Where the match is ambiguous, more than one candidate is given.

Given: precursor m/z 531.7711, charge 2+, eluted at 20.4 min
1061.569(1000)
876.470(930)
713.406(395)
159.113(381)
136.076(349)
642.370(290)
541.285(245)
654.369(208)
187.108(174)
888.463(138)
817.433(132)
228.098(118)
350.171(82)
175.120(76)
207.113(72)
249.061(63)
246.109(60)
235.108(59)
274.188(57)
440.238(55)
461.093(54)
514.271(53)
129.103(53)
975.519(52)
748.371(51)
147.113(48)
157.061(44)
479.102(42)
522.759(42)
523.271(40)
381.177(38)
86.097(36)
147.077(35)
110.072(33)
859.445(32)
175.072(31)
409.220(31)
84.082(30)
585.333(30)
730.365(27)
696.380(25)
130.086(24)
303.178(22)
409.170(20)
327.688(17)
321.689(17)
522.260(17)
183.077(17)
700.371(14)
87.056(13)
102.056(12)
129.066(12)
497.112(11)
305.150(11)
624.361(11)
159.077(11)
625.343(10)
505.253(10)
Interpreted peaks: 136.076 [Y immonium], 541.285 [y(4)+], 654.369 [y(5)+], 888.463 [y(7)+], 817.433 [y(6)+], 228.098 [b(3)-H2O+], 175.120 [y(1)+], 246.109 [b(3)+], 440.238 [y(3)+], 157.061 [b(2)-H2O+], 523.271 [y(4)-H2O+], 381.177 [a(4)+], 86.097 [L/I immonium], 147.077 [a(2)+], 110.072 [H immonium], 175.072 [b(2)+], 409.220 [y(6)++], 303.178 [y(2)+], 409.170 [b(4)+], 327.688 [y(5)++], 522.260 [b(5)+]
Plausible peptides:
#1 SSAYITHQR (prob. 0.99)
Modified residues: none | Chemical formula: C45H71N15O15 | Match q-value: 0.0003

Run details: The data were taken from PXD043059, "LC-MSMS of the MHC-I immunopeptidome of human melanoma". Taxon: Homo sapiens. Conditions of this sample: extract: MHC class I immunoprecipitated peptides. Proteolytic digestion was not part of the sample preparation. Instrument: orbitrap.